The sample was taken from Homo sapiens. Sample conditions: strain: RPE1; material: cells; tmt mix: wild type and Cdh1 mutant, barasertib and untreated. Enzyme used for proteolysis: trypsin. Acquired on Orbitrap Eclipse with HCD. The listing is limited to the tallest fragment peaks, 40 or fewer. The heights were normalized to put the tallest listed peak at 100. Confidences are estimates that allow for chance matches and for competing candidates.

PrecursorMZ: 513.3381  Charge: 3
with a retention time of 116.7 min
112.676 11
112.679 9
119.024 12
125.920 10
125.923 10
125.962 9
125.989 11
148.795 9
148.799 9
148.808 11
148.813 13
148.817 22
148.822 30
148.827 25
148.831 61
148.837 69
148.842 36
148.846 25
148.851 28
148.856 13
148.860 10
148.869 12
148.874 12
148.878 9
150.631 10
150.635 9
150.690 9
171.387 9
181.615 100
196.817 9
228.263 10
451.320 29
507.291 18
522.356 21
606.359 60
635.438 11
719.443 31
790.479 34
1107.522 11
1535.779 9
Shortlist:
#1 (+304.21)-MAVLALLAK(+304.21) (confidence 0.99)
Modifications: a TMTpro tag on the N-terminus and a TMTpro tag on K9
Theoretical neutral mass: 1536.9923 Da
Explained intensity: 24%
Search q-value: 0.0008
Protein: DNA-dependent protein kinase catalytic subunit (PRKDC, P78527)
Location: 1643-1651
Neutral mass: 1536.992 Da
Ions assigned: 606.36 b3+, 790.48 b5+, 719.44 b4+, 451.32 y1+, 522.36 y2+, 507.29 b2+, 635.44 y3+